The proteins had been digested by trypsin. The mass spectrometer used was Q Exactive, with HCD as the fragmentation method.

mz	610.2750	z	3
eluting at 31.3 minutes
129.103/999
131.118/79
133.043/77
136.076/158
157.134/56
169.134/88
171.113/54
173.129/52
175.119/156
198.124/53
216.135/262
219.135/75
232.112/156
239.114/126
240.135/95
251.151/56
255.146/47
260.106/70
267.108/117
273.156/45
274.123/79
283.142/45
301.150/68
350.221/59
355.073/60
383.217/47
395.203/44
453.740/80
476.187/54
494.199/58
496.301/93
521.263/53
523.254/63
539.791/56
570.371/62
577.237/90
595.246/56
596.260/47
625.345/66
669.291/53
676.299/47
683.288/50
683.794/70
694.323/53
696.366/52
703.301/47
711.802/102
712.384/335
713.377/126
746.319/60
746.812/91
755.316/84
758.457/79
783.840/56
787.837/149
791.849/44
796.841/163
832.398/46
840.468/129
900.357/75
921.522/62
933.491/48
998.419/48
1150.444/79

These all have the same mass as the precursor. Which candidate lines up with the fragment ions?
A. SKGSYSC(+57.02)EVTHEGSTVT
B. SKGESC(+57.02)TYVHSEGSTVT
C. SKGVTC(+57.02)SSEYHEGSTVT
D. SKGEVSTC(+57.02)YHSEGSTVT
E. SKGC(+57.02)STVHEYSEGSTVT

A; SKGSYSC(+57.02)EVTHEGSTVT. The counts of b and y ions that match are 8 for A, 6 for B, 6 for C, 6 for D and 6 for E.

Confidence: firm
Peak labels: 133.043 = imm(C(cam)), 136.076 = imm(Y), 198.124 = b(2)-H2O, 216.135 = b(2), 219.135 = y(2), 255.146 = b(3)-H2O, 273.156 = b(3), 523.254 = b(5), 683.288 = b(12)²⁺, 683.794 = b(12)²⁺+i, 711.802 = b(13)²⁺, 746.319 = b(14)-H2O²⁺, 746.812 = b(14)-NH3²⁺, 755.316 = b(14)²⁺, 796.841 = b(15)-H2O²⁺, 998.419 = b(9)